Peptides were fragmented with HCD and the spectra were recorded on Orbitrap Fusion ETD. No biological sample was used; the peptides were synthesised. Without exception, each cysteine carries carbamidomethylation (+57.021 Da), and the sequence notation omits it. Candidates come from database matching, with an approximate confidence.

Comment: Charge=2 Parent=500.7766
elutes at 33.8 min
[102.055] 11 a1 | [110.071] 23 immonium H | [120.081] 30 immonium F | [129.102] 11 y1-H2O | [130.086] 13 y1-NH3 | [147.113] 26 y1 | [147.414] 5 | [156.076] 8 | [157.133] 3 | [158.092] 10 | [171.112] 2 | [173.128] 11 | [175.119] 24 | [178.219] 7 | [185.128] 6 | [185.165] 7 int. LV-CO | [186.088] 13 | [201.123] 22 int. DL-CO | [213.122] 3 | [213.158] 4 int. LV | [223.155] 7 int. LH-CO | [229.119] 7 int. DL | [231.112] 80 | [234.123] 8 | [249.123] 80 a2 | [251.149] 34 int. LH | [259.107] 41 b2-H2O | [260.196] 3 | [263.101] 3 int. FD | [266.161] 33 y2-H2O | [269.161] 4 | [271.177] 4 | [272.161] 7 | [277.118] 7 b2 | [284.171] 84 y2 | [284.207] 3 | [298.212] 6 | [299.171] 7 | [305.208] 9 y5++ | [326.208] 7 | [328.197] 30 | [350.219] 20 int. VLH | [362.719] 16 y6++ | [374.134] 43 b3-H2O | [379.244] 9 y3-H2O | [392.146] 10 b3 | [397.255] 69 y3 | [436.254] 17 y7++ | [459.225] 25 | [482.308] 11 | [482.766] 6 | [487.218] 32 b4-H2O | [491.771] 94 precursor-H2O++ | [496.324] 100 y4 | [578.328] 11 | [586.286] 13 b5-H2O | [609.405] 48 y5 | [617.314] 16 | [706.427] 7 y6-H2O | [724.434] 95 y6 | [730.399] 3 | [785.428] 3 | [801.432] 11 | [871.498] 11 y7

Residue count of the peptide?
The peptide is 8 residues long.

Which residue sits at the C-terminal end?
Lysine, symbol K.

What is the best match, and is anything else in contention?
{"EFDLVLHK": "99%"}

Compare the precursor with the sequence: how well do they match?
The calculated m/z is 500.7767, so the error is -0.3 ppm.